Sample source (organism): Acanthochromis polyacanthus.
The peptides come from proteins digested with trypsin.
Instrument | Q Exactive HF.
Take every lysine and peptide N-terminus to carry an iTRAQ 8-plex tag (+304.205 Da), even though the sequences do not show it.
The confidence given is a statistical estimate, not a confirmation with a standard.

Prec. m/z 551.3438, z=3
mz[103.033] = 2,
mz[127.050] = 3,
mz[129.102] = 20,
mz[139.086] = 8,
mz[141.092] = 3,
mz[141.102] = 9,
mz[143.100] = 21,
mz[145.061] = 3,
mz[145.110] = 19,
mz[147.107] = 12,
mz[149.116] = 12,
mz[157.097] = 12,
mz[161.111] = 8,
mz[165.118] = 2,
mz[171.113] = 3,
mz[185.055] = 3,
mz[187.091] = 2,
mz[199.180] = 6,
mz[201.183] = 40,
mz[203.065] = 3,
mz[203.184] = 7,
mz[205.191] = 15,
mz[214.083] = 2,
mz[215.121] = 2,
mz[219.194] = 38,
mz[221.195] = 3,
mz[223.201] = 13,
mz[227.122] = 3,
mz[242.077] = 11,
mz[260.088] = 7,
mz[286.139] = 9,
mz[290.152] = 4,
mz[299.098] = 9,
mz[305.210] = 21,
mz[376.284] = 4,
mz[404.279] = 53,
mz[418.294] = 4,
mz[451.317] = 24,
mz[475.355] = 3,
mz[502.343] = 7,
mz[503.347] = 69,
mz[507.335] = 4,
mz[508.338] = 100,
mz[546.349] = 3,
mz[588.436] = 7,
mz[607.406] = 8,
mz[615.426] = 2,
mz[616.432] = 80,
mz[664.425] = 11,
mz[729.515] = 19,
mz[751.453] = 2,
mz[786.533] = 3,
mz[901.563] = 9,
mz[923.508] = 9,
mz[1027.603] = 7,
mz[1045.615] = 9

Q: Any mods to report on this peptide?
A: No, there is none to report.

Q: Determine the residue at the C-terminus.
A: Lysine, symbol K.

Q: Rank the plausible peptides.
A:
1. VVLIGDSGVGK, 99%

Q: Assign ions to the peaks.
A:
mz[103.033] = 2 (?),
mz[127.050] = 3 (int. SG-H2O),
mz[129.102] = 20 (int. GV-CO),
mz[139.086] = 8 (?),
mz[141.092] = 3 (?),
mz[141.102] = 9 (?),
mz[143.100] = 21 (?),
mz[145.061] = 3 (int. SG),
mz[145.110] = 19 (?),
mz[147.107] = 12 (?),
mz[149.116] = 12 (?),
mz[157.097] = 12 (int. GV),
mz[161.111] = 8 (?),
mz[165.118] = 2 (?),
mz[171.113] = 3 (int. IG),
mz[185.055] = 3 (int. DS-H2O),
mz[187.091] = 2 (?),
mz[199.180] = 6 (?),
mz[201.183] = 40 (?),
mz[203.065] = 3 (int. DS),
mz[203.184] = 7 (?),
mz[205.191] = 15 (?),
mz[214.083] = 2 (?),
mz[215.121] = 2 (?),
mz[219.194] = 38 (?),
mz[221.195] = 3 (?),
mz[223.201] = 13 (?),
mz[227.122] = 3 (?),
mz[242.077] = 11 (int. GDS-H2O),
mz[260.088] = 7 (int. GDS),
mz[286.139] = 9 (int. IGD),
mz[290.152] = 4 (?),
mz[299.098] = 9 (?),
mz[305.210] = 21 (cleaved tag),
mz[376.284] = 4 (a1),
mz[404.279] = 53 (b1),
mz[418.294] = 4 (?),
mz[451.317] = 24 (y1),
mz[475.355] = 3 (a2),
mz[502.343] = 7 (?),
mz[503.347] = 69 (b2),
mz[507.335] = 4 (?),
mz[508.338] = 100 (y2),
mz[546.349] = 3 (?),
mz[588.436] = 7 (a3),
mz[607.406] = 8 (y3),
mz[615.426] = 2 (?),
mz[616.432] = 80 (b3),
mz[664.425] = 11 (y4),
mz[729.515] = 19 (b4),
mz[751.453] = 2 (y5),
mz[786.533] = 3 (b5),
mz[901.563] = 9 (b6),
mz[923.508] = 9 (y7),
mz[1027.603] = 7 (b8-H2O),
mz[1045.615] = 9 (b8)

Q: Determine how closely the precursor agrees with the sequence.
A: theoretical_mz=551.3449; error=-2.1 ppm.